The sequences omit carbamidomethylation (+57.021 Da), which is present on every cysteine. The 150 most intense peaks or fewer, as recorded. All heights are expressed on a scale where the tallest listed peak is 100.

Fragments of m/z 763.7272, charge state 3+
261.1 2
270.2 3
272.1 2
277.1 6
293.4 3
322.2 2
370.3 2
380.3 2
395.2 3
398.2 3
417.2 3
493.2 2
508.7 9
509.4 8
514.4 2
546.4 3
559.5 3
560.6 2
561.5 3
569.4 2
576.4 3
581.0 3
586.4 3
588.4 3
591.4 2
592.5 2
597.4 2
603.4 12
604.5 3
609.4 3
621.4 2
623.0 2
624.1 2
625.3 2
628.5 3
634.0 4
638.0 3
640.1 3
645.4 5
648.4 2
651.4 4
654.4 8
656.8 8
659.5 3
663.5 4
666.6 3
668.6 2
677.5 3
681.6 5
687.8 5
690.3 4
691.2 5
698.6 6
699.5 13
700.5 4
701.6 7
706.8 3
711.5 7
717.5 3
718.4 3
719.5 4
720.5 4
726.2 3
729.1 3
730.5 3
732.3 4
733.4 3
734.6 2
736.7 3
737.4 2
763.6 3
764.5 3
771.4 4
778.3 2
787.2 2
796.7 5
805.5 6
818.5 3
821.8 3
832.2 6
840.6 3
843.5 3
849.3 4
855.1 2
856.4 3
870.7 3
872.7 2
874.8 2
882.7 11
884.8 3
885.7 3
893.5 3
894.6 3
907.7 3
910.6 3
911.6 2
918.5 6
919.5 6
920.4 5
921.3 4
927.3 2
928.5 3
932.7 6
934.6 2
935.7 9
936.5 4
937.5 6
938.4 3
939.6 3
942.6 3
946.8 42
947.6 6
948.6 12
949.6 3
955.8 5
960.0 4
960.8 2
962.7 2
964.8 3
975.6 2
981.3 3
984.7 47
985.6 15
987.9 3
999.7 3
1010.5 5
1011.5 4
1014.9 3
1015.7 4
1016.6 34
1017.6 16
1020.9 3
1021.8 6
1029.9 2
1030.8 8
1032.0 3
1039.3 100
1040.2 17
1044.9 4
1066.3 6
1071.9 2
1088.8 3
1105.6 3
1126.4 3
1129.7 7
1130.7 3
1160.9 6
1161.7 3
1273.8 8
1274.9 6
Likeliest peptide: LVGQGATAVLLDLPNSDGEAQAK with a sodium ion in place of a proton (+21.982 Da) (unlocalised), strong
Measured neutral mass: 2288.160 Da
Peaks accounted for: b3 = 270.2, y10^2 = 508.7, b6-NH3 = 509.4, y5 = 546.4, y6 = 603.4, y6 iso1 = 604.5, y8 = 805.5, y17^2 or a10 = 882.7, b10 = 910.6, y19^2 = 946.8, y10 = 1016.6, y10 iso1 = 1017.6, y21^2 = 1039.3, y11 = 1129.7, y11 iso1 = 1130.7, b13 = 1273.8, b13 iso1 = 1274.9

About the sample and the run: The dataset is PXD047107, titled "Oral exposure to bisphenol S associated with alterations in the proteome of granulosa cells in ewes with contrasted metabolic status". Biological source: Ovis aries. Recorded for this sample: strain: Ile-de-France; material: granulosa cells from preovulatory follicles; fraction: gel band 3. The enzyme used for digestion was trypsin. The peptides were measured on LTQ Orbitrap Velos. Low-resolution MS/MS; allow 0.5 m/z on fragment masses.